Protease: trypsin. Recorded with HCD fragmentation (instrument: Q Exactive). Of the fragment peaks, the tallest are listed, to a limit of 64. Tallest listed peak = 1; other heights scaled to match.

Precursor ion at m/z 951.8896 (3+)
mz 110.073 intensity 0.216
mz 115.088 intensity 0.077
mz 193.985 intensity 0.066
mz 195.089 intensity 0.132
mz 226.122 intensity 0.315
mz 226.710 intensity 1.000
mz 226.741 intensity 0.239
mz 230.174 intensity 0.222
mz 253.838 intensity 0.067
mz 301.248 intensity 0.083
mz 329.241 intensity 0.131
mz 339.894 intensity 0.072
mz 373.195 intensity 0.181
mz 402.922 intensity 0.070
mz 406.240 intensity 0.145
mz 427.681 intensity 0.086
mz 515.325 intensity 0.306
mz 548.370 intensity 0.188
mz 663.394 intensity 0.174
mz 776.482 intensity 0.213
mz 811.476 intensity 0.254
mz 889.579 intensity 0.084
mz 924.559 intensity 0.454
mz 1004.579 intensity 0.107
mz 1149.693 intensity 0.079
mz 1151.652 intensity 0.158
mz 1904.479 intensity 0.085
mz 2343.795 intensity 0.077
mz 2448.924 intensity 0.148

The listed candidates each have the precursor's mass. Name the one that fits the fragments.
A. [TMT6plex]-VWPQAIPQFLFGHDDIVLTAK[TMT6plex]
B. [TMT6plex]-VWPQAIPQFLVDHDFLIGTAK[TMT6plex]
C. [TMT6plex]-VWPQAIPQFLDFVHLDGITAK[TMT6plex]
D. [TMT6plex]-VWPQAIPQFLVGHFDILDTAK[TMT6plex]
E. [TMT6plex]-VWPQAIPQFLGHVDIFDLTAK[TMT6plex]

D, that is, [TMT6plex]-VWPQAIPQFLVGHFDILDTAK[TMT6plex]. b and y ions that find a matching peak: 6 for A, 6 for B, 6 for C, 11 for D and 8 for E.

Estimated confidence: 0.99
Fragment matches: Imm-H at 110.073; GH internal at 195.089; PQ internal at 226.122; cleaved tag at 230.174; a1 at 301.248; b1 at 329.241; PQF internal at 373.195; b2 at 515.325; y3 at 548.370; y4 at 663.394; y5 at 776.482; b5 at 811.476; y6 at 889.579; b6 at 924.559; y7 at 1004.579; b8 at 1149.693; y8 at 1151.652